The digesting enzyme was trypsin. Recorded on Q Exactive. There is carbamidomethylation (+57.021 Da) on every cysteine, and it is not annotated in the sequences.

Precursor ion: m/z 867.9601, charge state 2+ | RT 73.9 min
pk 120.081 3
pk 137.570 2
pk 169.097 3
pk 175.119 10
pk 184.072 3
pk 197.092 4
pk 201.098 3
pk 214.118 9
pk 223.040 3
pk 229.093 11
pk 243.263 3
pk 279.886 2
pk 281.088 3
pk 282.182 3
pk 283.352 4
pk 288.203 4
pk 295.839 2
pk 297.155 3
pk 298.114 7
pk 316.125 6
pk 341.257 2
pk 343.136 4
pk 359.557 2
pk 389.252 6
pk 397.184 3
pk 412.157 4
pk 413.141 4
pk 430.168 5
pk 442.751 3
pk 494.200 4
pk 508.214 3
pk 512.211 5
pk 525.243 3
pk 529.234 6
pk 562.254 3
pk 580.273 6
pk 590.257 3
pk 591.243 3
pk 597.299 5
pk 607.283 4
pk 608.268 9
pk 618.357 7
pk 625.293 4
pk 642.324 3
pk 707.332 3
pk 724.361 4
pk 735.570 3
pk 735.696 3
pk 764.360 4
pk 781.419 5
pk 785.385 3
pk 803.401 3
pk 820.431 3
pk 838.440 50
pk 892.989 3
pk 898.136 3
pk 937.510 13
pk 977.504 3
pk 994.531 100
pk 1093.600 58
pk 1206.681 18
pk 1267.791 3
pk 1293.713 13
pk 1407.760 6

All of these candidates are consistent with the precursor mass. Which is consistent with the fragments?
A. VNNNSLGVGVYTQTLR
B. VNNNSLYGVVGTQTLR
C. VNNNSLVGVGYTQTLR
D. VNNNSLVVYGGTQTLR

Candidate C. Number of matched b and y ions: 13 for A, 11 for B, 15 for C and 12 for D.

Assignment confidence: 99%
Peak assignments:
175.119 → y1
197.092 → b2-NH3
201.098 → NN-CO internal
214.118 → b2
229.093 → NN internal
288.203 → y2
298.114 → NNS-H2O internal
316.125 → NNS internal
343.136 → NNN internal
389.252 → y3
430.168 → NNNS internal
512.211 → b5-NH3
529.234 → b5
618.357 → y5
625.293 → b6-NH3
642.324 → b6
724.361 → b7-NH3
781.419 → y6
820.431 → y7-H2O
838.440 → y7
937.510 → y8
977.504 → y9-NH3
994.531 → y9
1093.600 → y10
1206.681 → y11
1293.713 → y12
1407.760 → y13